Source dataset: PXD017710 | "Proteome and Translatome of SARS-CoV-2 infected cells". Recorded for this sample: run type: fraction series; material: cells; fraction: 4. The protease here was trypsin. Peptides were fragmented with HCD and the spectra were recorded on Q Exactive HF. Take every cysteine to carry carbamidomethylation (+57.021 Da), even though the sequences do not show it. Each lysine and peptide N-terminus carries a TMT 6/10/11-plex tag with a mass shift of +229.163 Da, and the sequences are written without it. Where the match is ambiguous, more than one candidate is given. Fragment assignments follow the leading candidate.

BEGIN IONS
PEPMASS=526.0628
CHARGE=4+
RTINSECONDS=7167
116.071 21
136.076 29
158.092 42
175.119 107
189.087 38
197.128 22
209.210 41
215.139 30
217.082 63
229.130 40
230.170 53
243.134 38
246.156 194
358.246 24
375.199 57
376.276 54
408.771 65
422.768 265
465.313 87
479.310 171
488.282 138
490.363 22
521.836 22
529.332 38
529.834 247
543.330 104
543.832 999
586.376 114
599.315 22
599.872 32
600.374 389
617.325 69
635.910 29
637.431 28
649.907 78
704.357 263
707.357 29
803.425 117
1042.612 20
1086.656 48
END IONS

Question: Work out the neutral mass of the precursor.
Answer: Mass (neutral) 2100.222 Da, computed as (m/z − 1.00728) × 4.

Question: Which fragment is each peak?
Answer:
543.832	b5^2
600.374	b6^2
422.768	b3^2
704.357	y6
246.156	y2
479.310	b4^2
488.282	y4
803.425	y7
175.119	y1
649.907	b7^2
617.325	y5
217.082	SE internal
375.199	y3
230.170	tag ion
1086.656	b5
158.092	y1-17
229.130	y2-17
243.134	EL internal
189.087	SE-28 internal
215.139	EL-28 internal
358.246	b2^2
599.315	y5-18

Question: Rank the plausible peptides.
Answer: KQELELVVSELEAR
Chance of being right: 0.99

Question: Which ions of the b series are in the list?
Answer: b2, b3, b4, b5, b6 and b7.